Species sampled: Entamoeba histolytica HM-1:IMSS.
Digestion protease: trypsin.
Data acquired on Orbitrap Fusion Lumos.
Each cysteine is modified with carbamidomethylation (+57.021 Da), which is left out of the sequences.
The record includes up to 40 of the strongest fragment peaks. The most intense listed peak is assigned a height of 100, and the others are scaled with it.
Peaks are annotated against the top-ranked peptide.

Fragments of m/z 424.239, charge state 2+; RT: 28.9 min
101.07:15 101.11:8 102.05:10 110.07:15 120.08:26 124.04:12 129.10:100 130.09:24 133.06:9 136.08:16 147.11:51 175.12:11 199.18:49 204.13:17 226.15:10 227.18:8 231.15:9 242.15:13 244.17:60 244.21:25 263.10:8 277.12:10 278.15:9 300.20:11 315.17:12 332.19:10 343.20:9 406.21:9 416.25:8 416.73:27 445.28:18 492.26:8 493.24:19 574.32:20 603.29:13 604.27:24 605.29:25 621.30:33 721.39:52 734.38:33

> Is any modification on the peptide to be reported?
No, none.

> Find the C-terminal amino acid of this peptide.
Lysine, symbol K.

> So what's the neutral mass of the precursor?
A neutral mass of 846.463 Da follows from (m/z − 1.00728) × 2.

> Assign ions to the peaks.
101.07 [immonium Q], 101.11 [immonium K], 129.10 [y(1)-18], 130.09 [y(1)-17], 147.11 [y(1)], 199.18 [a(2)], 227.18 [b(2)], 278.15 [y(2)], 406.21 [y(4)], 493.24 [y(5)], 603.29 [y(6)-18], 604.27 [y(6)-17], 621.30 [y(6)], 734.38 [y(7)]

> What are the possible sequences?
* ILQSGAMK | high